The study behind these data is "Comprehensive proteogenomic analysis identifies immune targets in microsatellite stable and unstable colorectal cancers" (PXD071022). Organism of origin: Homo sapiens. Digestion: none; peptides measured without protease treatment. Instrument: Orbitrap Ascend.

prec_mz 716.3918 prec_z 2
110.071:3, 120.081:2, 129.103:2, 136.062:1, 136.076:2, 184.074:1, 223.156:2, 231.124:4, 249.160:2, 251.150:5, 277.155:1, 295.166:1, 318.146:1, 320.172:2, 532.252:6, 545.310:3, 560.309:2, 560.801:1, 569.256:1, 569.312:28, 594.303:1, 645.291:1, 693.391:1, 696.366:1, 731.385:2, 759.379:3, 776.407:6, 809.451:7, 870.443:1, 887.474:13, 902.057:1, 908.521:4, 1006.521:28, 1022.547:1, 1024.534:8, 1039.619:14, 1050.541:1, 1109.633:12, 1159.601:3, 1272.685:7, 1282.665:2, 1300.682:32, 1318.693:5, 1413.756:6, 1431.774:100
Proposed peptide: RYPDNLKHLYL
Conf.: 99%
Formula: C67H102N18O17; Monoisotopic mass: 1430.7670 Da; Share of listed intensity explained: 76%; Bond coverage: 7 of 10; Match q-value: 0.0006; Protein: Thyroid transcription factor 1-associated protein 26 (CCDC59, Q9P031); Position in protein: 88-98; Species: Homo sapiens; Measured neutral mass: 1430.769 Da; Stretches of unproven order: R1-Y2, P3-D4, N5-L6
Interpreted peaks:
110.071:3 (H immonium), 120.081:2 (unassigned), 129.103:2 (unassigned), 136.062:1 (unassigned), 136.076:2 (Y immonium), 184.074:1 (unassigned), 223.156:2 (int(HL-CO)), 231.124:4 (unassigned), 249.160:2 (unassigned), 251.150:5 (int(HL)), 277.155:1 (y2-H2O), 295.166:1 (y2), 318.146:1 (unassigned), 320.172:2 (b2), 532.252:6 (b4), 545.310:3 (y4), 560.309:2 (b9-H2O²⁺), 560.801:1 (b9-NH3²⁺), 569.256:1 (unassigned), 569.312:28 (b9²⁺), 594.303:1 (unassigned), 645.291:1 (unassigned), 693.391:1 (unassigned), 696.366:1 (unassigned), 731.385:2 (a6), 759.379:3 (b6), 776.407:6 (unassigned), 809.451:7 (unassigned), 870.443:1 (b7-NH3), 887.474:13 (b7), 902.057:1 (unassigned), 908.521:4 (unassigned), 1006.521:28 (b8-H2O), 1022.547:1 (unassigned), 1024.534:8 (b8), 1039.619:14 (unassigned), 1050.541:1 (unassigned), 1109.633:12 (unassigned), 1159.601:3 (unassigned), 1272.685:7 (a10), 1282.665:2 (b10-H2O), 1300.682:32 (b10), 1318.693:5 (unassigned), 1413.756:6 (unassigned), 1431.774:100 (precursor)